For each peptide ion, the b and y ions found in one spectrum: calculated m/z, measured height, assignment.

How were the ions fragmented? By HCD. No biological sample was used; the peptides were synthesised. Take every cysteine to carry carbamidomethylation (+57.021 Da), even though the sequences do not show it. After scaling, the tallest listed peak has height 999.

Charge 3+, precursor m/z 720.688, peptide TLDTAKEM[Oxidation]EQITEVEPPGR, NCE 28
```text
213.627, 100 y4 2+
215.139, 280 b2
329.193, 30 y3
330.166, 140 b3
426.246, 999 y4
431.214, 20 b4
442.727, 30 y8 2+
502.251, 70 b5
518.237, 20 b9 2+
555.289, 390 y5
582.266, 260 b10 2+
638.808, 80 b11 2+
654.357, 420 y6
689.332, 130 b12 2+
753.853, 40 b13 2+
783.400, 320 y7
865.425, 30 y15 2+
884.447, 719 y8
915.949, 90 y16 2+
916.435, 60 b16 2+
964.961, 100 b17 2+
973.462, 290 y17 2+
997.531, 110 y9
1035.466, 80 b9
1163.525, 170 b10
1276.609, 80 b11
```

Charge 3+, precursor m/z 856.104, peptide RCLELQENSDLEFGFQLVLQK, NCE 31
```text
147.113, 423 y1
244.166, 38 y4 2+
275.171, 307 y2
336.679, 77 b5 2+
388.255, 960 y3
430.223, 154 b3
487.324, 500 y4
522.251, 77 b8 2+
540.316, 77 y9 2+
559.266, 653 b4
565.767, 77 b9 2+
600.408, 307 y5
623.280, 115 b10 2+
672.350, 577 b5
679.822, 115 b11 2+
728.466, 115 y6
744.343, 115 b12 2+
800.408, 845 b6
846.388, 77 b14 2+
875.535, 307 y7
929.451, 615 b7
932.556, 999 y8
1043.494, 346 b8
1079.625, 884 y9
1130.526, 115 b9
1146.570, 77 b19 2+
1208.667, 384 y10
1245.553, 692 b10
1487.679, 269 b12
```

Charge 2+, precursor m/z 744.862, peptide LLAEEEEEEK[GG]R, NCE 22
```text
175.119, 110 y1
227.175, 300 b2
298.213, 160 b3
417.257, 120 y2
427.255, 100 b4
531.739, 40 y7 2+
546.299, 120 y3
556.298, 90 b5
596.260, 150 y8 2+
631.778, 999 y9 2+
675.342, 200 y4
685.340, 100 b6
688.320, 300 y10 2+
804.385, 260 y5
814.383, 60 b7
933.427, 320 y6
943.425, 50 b8
1062.470, 400 y7
1072.468, 60 b9
1191.512, 240 y8
1262.550, 549 y9
1314.606, 70 b10
1375.634, 30 y10
```